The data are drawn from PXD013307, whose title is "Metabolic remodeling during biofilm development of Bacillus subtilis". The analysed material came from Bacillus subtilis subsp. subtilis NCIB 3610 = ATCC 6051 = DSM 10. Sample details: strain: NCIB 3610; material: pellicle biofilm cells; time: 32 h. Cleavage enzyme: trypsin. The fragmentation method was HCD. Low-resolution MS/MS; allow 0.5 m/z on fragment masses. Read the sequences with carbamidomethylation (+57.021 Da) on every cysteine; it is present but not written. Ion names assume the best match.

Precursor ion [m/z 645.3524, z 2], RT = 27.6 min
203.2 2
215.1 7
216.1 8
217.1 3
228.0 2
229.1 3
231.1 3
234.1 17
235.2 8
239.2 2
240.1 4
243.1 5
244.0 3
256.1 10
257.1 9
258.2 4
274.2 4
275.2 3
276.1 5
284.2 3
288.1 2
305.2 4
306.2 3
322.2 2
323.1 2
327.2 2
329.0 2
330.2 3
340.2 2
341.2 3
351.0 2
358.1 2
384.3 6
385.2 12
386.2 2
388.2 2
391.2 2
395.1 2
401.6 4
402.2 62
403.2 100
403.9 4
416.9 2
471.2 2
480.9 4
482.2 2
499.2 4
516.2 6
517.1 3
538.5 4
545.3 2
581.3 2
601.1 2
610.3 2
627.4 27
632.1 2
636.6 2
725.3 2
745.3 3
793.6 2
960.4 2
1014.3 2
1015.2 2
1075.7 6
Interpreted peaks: {"388.2": "y3 +LQK", "960.4": "y8", "1075.7": "y9 +D", "215.1": "b2 +TI", "330.2": "b3 +D", "545.3": "b5 +SK"}
Best hit: TIDSKLDELQK
Certainty: 90%
Modified residues: none | Molecular formula: C55H96N14O21 | Calculated monoisotopic mass: 1288.6874 Da | Backbone bonds with an ion: 4 of 10 | Source protein: Glucokinase (glcK, P54495) | Position in protein: 49-59 | Protein's organism: Bacillus subtilis | Measured neutral mass: 1288.690 Da | Residues the ladder does not order: T1-I2, S4-K5, L6-E8, L9-K11